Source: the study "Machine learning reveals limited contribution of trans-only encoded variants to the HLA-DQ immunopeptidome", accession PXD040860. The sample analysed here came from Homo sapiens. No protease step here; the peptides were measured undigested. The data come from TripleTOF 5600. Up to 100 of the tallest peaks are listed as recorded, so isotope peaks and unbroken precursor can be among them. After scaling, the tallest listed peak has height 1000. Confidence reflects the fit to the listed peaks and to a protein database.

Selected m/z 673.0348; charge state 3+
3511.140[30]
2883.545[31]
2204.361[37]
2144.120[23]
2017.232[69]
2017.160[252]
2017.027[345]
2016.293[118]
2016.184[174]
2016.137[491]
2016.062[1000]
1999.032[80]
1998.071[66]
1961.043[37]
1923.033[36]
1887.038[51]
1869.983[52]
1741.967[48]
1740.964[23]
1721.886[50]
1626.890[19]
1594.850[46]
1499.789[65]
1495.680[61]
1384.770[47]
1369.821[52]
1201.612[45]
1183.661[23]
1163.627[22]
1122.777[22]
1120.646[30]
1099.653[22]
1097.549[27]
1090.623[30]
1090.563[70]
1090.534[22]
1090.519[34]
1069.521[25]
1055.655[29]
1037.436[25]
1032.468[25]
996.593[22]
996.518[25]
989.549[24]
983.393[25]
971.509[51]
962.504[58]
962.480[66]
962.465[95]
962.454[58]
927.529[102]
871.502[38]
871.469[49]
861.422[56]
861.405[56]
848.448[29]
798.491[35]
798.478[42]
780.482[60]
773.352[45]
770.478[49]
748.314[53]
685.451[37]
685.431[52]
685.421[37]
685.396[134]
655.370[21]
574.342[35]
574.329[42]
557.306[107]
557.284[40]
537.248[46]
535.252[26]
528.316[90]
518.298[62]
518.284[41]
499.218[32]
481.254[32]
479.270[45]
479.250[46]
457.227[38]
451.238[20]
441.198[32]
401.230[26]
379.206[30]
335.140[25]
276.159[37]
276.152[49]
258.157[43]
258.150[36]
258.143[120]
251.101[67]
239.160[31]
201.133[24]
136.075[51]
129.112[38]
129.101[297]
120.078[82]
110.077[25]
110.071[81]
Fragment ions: 276.152: y2, 518.284: y4, 861.422: y7, 962.465: y8, 1090.563: y9, 557.306: b5, 685.396: b6, 798.478: b7, 927.529: b8, 528.316: b9^2, 1384.770: b12, 1499.789: b13, 1741.967: b15, 871.469: b15^2, 129.101: y1-H2O, 258.143: y2-H2O, 1201.612: y10-H2O, 1869.983: y16-H2O, 780.482: b7-H2O, 1594.850: b14-H2O, 258.157: a2, 770.478: a7, 457.227: internal-IDDL, 129.112: R immonium
Best match: ERTVAKLEKTIDDLEEK
P(correct): 99%
Explained intensity: 26% | Bonds covered: 9 of 16 | Species: Homo sapiens | Measured neutral mass: 2016.083 Da | Order taken from the database: E1-A5, I11-D12, L14-E15, E16-K17